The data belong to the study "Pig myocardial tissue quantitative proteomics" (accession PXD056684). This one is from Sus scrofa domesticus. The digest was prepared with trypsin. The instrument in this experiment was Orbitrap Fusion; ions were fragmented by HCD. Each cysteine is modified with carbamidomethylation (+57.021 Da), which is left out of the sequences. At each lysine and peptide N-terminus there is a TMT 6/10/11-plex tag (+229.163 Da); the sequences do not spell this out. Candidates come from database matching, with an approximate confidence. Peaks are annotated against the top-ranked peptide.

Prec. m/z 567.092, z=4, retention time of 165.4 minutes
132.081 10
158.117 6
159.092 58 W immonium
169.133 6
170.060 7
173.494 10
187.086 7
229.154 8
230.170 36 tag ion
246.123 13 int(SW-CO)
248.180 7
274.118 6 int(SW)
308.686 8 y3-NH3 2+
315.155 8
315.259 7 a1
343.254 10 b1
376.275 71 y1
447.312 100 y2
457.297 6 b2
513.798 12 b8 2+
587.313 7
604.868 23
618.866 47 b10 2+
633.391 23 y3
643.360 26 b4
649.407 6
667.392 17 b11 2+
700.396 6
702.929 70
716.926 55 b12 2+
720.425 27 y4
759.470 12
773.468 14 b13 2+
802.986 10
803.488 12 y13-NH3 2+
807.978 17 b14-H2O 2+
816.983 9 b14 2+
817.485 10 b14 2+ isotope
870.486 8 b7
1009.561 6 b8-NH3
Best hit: INADVAGRPLPVISWAK 0.99
Matched intensity: 75%
Measured neutral mass: 2264.339 Da